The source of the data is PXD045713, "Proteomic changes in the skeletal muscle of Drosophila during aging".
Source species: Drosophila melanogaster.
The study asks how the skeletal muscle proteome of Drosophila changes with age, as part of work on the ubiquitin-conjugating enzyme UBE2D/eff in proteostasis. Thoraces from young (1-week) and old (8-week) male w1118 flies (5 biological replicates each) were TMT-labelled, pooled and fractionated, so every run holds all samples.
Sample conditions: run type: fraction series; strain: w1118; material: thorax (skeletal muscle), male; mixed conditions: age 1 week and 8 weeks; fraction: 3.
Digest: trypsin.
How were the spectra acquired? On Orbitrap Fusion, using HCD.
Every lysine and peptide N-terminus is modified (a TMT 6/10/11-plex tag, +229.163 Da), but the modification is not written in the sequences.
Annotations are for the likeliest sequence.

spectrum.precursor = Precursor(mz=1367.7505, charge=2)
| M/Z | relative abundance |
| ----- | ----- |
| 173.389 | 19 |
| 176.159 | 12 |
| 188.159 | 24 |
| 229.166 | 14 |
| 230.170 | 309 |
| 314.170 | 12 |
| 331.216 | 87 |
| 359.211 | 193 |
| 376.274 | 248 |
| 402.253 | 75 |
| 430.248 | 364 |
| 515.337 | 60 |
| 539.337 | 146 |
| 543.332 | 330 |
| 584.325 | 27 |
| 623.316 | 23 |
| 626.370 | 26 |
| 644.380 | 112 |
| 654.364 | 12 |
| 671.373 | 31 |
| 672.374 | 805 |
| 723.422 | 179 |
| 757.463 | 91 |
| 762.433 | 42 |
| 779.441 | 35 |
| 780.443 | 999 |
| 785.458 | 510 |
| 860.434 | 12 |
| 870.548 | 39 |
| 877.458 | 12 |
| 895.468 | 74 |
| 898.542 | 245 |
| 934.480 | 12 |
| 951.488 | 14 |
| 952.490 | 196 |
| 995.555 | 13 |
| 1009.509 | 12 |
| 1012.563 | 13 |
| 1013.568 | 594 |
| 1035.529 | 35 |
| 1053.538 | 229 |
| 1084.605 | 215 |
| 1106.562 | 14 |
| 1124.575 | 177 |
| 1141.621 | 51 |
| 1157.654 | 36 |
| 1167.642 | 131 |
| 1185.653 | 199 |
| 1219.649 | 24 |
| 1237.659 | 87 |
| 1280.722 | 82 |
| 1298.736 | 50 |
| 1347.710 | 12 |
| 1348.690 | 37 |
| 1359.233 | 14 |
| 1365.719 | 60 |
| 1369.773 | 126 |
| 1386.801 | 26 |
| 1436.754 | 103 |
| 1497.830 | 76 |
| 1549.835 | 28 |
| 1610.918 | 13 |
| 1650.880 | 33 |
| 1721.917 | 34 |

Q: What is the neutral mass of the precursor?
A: Multiplying (m/z − 1.00728) by 2 gives a neutral mass of 2733.486 Da.

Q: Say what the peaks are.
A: y1 (376.274), y2 (539.337), y3 (626.370), y4 (723.422), y5 (780.443), y6 (895.468), y7 (952.490), y8 (1053.538), y9 (1124.575), y10 (1237.659), y11 (1365.719), y12 (1436.754), y13 (1549.835), y14 (1650.880), y15 (1721.917), b1 (359.211), b2 (430.248), b3 (543.332), b4 (672.374), b5 (785.458), b6 (898.542), b7 (1013.568), b8 (1084.605), b9 (1185.653), b10 (1298.736), b11 (1369.773), b12 (1497.830), b13 (1610.918), y5-H2O (762.433), y6-H2O (877.458), y7-H2O (934.480), y8-H2O (1035.529), y9-H2O (1106.562), y10-H2O (1219.649), y11-H2O (1347.710), y11-NH3 (1348.690), b4-H2O (654.364), b7-H2O (995.555), b9-H2O (1167.642), b10-H2O (1280.722), a1 (331.216), a2 (402.253), a3 (515.337), a4 (644.380), a5 (757.463), a6 (870.548), a9 (1157.654), precursor-NH3^2+ (1359.233), int(ALE) (314.170), cleaved tag (230.170)

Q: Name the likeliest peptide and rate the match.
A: EALELLDATLAQLATGDGPSYK
Confidence: 99%
Other candidates: -

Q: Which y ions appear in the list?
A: y1, y2, y3, y4, y5, y6, y7, y8, y9, y10, y11, y12, y13, y14 and y15.

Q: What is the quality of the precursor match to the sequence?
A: Calculated m/z: 1367.7494; error: +0.8 ppm.

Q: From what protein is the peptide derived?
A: Cystatin-like protein (Cys, P23779), residues 41 to 62.